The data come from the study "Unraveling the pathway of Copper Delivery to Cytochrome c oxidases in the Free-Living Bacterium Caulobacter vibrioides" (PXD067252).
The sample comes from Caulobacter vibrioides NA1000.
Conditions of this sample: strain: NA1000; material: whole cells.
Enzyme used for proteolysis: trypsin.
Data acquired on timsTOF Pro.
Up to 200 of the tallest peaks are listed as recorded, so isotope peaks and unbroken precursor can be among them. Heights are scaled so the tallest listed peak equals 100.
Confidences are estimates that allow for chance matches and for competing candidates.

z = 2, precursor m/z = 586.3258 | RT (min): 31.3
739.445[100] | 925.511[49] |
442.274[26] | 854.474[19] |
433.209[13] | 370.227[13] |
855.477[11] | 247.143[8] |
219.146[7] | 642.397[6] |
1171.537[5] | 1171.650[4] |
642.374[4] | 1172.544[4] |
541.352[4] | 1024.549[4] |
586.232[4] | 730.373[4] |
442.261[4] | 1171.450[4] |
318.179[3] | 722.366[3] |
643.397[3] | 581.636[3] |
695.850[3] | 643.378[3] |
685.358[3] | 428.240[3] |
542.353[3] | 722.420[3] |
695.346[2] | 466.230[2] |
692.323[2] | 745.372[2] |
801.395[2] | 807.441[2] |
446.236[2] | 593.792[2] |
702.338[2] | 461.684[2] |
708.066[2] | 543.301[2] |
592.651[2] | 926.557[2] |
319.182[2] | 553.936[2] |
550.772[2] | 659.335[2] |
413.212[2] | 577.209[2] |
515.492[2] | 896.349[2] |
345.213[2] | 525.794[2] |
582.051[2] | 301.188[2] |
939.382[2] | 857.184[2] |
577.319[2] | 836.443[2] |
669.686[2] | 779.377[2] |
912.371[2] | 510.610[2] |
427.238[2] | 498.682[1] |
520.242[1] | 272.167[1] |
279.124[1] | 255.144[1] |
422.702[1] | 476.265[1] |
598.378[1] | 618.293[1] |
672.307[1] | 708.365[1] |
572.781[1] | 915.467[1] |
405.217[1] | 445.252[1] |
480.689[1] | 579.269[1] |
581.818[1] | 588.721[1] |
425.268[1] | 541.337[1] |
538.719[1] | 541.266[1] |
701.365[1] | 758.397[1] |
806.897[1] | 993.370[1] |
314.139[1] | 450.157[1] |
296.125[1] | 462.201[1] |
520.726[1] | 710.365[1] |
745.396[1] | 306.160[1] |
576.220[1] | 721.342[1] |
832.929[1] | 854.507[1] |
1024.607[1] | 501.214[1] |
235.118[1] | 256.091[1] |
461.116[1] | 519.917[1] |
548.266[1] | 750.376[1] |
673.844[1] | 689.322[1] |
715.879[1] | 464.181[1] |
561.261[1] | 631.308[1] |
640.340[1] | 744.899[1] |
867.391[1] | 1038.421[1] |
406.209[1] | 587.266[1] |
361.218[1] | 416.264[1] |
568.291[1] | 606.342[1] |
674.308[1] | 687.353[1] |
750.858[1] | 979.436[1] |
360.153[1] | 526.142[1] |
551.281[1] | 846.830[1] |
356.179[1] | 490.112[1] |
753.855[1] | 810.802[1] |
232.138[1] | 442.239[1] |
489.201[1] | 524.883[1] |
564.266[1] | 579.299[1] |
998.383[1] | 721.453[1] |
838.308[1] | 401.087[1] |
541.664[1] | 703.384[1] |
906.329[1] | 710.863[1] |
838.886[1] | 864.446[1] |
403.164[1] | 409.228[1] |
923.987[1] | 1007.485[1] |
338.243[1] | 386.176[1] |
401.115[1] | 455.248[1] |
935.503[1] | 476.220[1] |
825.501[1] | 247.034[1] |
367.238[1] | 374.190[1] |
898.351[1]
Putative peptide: FVADPTVPVAR [99%]
Mods: none; Molecular formula: C54H86N14O15; Mass error: -2.3 ppm; Explained intensity: 55%; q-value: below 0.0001; Protein: Conserved hypothetical membrane protein (CCNA_00707, A0A0H3C6E7); Neutral mass: 1170.637 Da
Peak assignments: 219.146 is a2; 247.143 is b2; 318.179 is b3; 361.218 is y7-H2O^2; 370.227 is y7^2; 433.209 is b4; 442.274 is y4; 541.352 is y5; 542.353 is y5 isotope; 577.319 is prec-H2O^2; 631.308 is b6; 642.397 is y6; 643.397 is y6 isotope; 722.420 is y7-NH3; 730.373 is b7; 739.445 is y7; 854.474 is y8; 855.477 is y8 isotope; 925.511 is y9; 1171.650 is prec